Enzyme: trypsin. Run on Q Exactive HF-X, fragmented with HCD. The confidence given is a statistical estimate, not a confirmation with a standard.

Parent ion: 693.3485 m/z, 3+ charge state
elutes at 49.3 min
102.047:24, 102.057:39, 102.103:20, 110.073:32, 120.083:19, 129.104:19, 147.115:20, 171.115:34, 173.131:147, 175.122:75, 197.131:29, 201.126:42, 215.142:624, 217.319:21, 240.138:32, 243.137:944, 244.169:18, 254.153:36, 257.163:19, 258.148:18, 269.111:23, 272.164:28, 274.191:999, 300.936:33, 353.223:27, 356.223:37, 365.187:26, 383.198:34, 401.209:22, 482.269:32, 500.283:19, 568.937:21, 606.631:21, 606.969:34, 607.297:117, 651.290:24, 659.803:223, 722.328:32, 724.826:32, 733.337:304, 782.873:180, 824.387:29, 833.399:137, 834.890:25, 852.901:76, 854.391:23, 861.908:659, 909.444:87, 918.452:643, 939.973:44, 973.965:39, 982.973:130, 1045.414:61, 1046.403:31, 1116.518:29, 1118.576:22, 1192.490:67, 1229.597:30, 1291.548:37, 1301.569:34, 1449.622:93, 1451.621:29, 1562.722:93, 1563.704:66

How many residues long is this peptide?
The peptide has 18 residues.

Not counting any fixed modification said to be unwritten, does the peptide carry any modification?
No reportable modification.

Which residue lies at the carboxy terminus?
R = arginine.

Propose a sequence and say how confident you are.
IEIGTVFPNNRDDSMDVR, high, 99%

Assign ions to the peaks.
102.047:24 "unknown", 102.057:39 "immonium E", 102.103:20 "unknown", 110.073:32 "unknown", 120.083:19 "immonium F", 129.104:19 "unknown", 147.115:20 "unknown", 171.115:34 "IG internal", 173.131:147 "TV-CO internal", 175.122:75 "y1", 197.131:29 "unknown", 201.126:42 "TV internal", 215.142:624 "a2", 217.319:21 "unknown", 240.138:32 "GTV-H2O internal", 243.137:944 "b2", 244.169:18 "unknown", 254.153:36 "IGT-H2O internal", 257.163:19 "y2-NH3", 258.148:18 "GTV internal", 269.111:23 "unknown", 272.164:28 "IGT internal", 274.191:999 "y2", 300.936:33 "unknown", 353.223:27 "unknown", 356.223:37 "b3", 365.187:26 "unknown", 383.198:34 "unknown", 401.209:22 "EIGT internal", 482.269:32 "unknown", 500.283:19 "unknown", 568.937:21 "unknown", 606.631:21 "unknown", 606.969:34 "unknown", 607.297:117 "y5", 651.290:24 "y11-NH3++", 659.803:223 "y11++", 722.328:32 "y6", 724.826:32 "y12-NH3++", 733.337:304 "y12++", 782.873:180 "y13++", 824.387:29 "y14-H2O++", 833.399:137 "y14++", 834.890:25 "unknown", 852.901:76 "y15-H2O++", 854.391:23 "unknown", 861.908:659 "y15++", 909.444:87 "y16-H2O++", 918.452:643 "y16++", 939.973:44 "unknown", 973.965:39 "y17-H2O++", 982.973:130 "y17++", 1045.414:61 "unknown", 1046.403:31 "unknown", 1116.518:29 "unknown", 1118.576:22 "unknown", 1192.490:67 "unknown", 1229.597:30 "unknown", 1291.548:37 "unknown", 1301.569:34 "y11-NH3", 1449.622:93 "unknown", 1451.621:29 "unknown", 1562.722:93 "unknown", 1563.704:66 "unknown"

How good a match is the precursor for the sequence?
theoretical_mz=693.3372; error=+16.3 ppm.